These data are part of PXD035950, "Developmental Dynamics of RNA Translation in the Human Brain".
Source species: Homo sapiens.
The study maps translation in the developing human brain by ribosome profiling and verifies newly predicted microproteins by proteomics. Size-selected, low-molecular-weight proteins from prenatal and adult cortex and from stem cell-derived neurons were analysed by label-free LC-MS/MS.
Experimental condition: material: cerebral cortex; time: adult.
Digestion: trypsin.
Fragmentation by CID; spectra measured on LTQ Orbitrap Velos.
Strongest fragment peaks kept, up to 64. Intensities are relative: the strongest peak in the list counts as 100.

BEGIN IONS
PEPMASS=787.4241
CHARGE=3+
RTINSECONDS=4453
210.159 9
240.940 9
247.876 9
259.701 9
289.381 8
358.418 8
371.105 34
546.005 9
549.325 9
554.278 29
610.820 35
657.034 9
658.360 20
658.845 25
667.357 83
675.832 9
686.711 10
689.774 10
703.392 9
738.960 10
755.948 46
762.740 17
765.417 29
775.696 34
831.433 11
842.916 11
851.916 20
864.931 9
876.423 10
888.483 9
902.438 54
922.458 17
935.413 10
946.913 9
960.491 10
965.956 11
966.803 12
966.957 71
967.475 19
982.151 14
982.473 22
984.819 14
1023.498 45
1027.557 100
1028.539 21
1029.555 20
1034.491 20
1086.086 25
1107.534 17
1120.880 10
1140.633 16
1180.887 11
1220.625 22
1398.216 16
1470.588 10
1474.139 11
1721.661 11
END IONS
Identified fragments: 831.433 -> y(8) | 1027.557 -> y(10) | 1140.633 -> y(11) | 1107.534 -> b(11) | 554.278 -> b(11)++ | 1220.625 -> b(12) | 610.820 -> b(12)++ | 667.357 -> b(13)++ | 765.417 -> b(15)++ | 1029.555 -> b(20)++ | 1086.086 -> b(21)++ | 658.360 -> b(13)-H2O++ | 658.845 -> b(13)-NH3++
Peptide: HIADLAGNSEVILPVPAFNVING (90%)
Cleavages seen: 6 of 22
Measured neutral mass: 2359.250 Da
Peptide ends: one end was not made by the enzyme